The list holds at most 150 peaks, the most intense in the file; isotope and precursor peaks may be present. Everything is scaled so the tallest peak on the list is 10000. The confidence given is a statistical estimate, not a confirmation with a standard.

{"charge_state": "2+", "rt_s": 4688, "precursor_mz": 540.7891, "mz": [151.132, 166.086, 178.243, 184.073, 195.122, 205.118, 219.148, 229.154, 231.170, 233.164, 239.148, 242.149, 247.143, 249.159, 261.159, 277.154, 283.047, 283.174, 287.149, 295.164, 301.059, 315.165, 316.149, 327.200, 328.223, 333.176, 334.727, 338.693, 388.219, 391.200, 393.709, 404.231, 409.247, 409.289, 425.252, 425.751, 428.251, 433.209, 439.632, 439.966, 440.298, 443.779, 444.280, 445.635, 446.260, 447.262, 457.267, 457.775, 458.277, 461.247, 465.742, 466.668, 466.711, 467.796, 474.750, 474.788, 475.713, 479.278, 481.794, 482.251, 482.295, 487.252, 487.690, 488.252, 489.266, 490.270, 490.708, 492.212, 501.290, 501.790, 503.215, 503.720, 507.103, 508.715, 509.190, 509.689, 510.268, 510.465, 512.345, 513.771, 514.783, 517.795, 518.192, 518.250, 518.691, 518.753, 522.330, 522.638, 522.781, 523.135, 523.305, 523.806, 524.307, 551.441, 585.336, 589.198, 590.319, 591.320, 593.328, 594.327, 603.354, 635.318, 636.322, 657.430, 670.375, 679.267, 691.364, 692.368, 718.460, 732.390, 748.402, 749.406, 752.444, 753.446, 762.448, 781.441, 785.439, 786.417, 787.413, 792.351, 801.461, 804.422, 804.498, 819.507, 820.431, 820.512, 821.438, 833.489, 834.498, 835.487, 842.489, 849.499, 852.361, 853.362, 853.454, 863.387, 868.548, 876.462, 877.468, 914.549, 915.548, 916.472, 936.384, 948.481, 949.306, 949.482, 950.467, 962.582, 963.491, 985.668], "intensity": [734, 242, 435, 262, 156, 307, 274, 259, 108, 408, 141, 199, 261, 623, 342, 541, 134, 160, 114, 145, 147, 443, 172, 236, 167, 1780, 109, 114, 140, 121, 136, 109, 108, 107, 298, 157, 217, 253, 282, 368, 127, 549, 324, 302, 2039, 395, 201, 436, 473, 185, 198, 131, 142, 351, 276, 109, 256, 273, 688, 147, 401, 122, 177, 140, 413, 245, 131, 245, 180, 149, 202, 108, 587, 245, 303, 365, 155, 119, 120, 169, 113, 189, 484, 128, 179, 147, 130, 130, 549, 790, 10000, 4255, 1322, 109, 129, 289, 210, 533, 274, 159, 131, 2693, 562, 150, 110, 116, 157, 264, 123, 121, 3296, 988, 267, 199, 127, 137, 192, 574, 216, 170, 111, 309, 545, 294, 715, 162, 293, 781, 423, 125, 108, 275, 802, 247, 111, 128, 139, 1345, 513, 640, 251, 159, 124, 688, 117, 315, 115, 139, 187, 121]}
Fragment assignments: y2 +SV (205.12), y3 +Q (333.18), y4 +I (446.26), y5 +F (593.33), y7 +PN (804.42), b2 +YL (277.15), b4 +PN (488.25), b5 +F (635.32), b6 +I (748.40), b7 +Q (876.46), b8 +S (963.49), y3-H2O (315.17), y3-NH3 (316.15), y4-H2O (428.25), y7-H2O (786.42), a2 (249.16), y4 iso1 (447.26), y5 iso1 (594.33), b5 iso1 (636.32), b6 iso1 (749.41), y7-H2O iso1 (787.41), b7 iso1 (877.47)
Peptide call: YLPNFIQSV
P(correct): 99%
PTMs: none
Chemical formula: C52H77N11O14
Mass error: -1.4 ppm
Backbone bonds with an ion: 6 of 8
Protein match: Phosphoglucomutase-like protein 5 (PGM5, Q15124)
Protein positions: 40-48
Measured neutral mass: 1079.564 Da
Residues whose order the peaks leave open: Y1-L2, P3-N4

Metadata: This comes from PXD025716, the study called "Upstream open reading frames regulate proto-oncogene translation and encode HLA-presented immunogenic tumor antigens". The analysed material came from Homo sapiens. The samples were not digested with a protease. Which fragmentation method? CID.